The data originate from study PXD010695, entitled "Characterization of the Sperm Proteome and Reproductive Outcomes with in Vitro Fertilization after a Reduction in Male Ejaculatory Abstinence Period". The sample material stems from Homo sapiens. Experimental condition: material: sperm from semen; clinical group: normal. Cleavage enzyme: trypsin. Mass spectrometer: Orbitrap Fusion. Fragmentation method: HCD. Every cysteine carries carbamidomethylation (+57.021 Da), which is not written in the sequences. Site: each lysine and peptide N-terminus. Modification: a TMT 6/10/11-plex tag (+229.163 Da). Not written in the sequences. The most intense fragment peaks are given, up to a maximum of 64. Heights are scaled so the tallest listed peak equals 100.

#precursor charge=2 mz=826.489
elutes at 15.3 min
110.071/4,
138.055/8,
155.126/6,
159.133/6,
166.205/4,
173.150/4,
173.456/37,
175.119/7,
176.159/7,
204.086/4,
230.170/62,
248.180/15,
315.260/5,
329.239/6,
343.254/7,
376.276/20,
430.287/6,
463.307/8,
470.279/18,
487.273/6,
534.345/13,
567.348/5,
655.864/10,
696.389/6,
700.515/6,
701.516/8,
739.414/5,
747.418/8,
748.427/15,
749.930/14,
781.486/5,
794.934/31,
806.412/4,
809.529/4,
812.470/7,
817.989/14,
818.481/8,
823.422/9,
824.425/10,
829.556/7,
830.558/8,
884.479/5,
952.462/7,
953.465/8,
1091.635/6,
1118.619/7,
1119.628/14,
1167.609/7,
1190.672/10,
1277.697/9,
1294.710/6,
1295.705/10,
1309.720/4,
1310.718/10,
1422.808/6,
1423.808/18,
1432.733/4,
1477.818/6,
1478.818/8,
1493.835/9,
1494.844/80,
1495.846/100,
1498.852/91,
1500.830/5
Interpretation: LKECEASK
Confidence: highly likely, 90%
Calculated monoisotopic mass: 1650.9583 Da | From protein: Olfactomedin-4 (OLFM4, Q6UX06) | Protein positions: 223-230 | Species: Homo sapiens | Observed mass: 1650.963 Da | Residues whose order the peaks leave open: C4-E5
Explained peaks: 230.170: cleaved tag, 315.260: a1, 343.254: b1, 376.276: y1, 463.307: y2, 534.345: y3, 700.515: b2, 823.422: y5, 829.556: b3, 952.462: y6, 953.465: y6 isotope, 1118.619: b5, 1309.720: y7